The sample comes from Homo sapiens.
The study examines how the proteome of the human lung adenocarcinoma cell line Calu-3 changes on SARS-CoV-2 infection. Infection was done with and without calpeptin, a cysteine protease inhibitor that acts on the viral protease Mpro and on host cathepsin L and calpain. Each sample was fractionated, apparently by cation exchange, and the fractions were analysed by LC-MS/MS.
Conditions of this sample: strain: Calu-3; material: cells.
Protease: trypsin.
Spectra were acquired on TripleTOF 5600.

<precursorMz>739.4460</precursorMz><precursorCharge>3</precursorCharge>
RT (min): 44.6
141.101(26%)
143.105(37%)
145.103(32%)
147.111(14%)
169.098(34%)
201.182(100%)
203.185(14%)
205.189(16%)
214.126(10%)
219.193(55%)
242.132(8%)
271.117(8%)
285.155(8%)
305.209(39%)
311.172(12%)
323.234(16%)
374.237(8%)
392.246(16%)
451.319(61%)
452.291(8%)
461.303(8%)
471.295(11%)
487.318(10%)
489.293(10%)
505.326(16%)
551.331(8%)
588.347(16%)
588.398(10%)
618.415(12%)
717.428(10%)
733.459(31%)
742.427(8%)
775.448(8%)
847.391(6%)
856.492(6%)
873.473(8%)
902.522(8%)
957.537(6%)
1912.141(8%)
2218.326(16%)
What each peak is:
| m/z | ion |
|---|---|
| 451.32 | y1+ |
| 856.49 | y10++ |
| 392.25 | b1+ |
| 505.33 | b2+ |
| 618.42 | b3+ |
| 733.46 | y8-H2O++ |
| 487.32 | b2-H2O+ |
Peptide call: (+304.21)-SLLDASEEAIK(+304.21)K(+304.21), 90%
PTMs: an iTRAQ 8-plex tag on the N-terminus, an iTRAQ 8-plex tag on K11 and an iTRAQ 8-plex tag on K12 | Intensity explained: 21% | Bonds covered: 4 of 11 | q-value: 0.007 | Protein: Vinculin (VCL, P18206) | Protein positions: 721-732 | Order taken from the database: D4-K11